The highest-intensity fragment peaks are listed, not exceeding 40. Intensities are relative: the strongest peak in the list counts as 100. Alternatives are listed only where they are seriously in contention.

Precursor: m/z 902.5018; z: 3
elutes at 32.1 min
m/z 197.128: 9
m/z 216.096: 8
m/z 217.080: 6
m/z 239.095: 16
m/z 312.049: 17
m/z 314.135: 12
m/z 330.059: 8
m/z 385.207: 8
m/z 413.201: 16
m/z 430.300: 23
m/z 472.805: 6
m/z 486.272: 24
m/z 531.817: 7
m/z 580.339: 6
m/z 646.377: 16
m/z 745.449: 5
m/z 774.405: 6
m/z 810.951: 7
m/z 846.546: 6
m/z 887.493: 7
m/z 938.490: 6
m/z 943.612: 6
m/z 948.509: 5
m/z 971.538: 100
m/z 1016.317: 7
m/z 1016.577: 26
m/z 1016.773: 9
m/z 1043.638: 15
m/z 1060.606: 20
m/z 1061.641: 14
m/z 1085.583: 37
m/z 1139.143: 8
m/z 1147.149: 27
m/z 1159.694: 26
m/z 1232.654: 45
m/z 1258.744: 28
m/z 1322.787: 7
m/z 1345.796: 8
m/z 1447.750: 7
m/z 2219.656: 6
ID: TDPVPPRIAIVVSQFNPEVTDGLLK
ID confidence: 99%
Modifications: none | Matched intensity: 71% | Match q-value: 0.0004 | Source protein: 6,7-dimethyl-8-ribityllumazine synthase 1 (ribH1, Q9A9S4) | Position in protein: 2-26 | Measured neutral mass: 2704.484 Da
Marked peaks:
  430.300 y(4)
  646.377 y(6) +TD
  745.449 y(7) +V
  971.538 y(9) +PE
  486.272 y(9)^2+
  1085.583 y(10) +N
  1232.654 y(11) +F
  1447.750 y(13) +SQ
  1147.149 y(21)^2+
  217.080 b(2) +TD
  314.135 b(3) +P
  413.201 b(4) +V
  1060.606 b(10)
  1159.694 b(11) +V
  580.339 b(11)^2+
  1258.744 b(12) +V
  1345.796 b(13) +S
  810.951 b(15)^2+ +QF
  385.207 a(4)
  197.128 int(PV)
  216.096 int(SQ)

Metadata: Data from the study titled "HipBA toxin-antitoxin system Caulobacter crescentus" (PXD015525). Sample source (organism): Caulobacter vibrioides NA1000. Cells lysed by pressure disruption, TCA/acetone protein precipitation, Lys-C/trypsin digestion, SCX fractionation, Fe-IMAC phosphopeptide enrichment; nano-LC C18 reversed phase, Q Exactive data-dependent MS/MS, positive mode. Experimental condition: strain: NA1000; material: cells; genotype: wild type; time: exponential phase; medium: PYE; extract: SCX fraction, IMAC phosphopeptide enrichment. Protein cleavage by trypsin. Acquisition details: instrument Q Exactive, fragmentation HCD.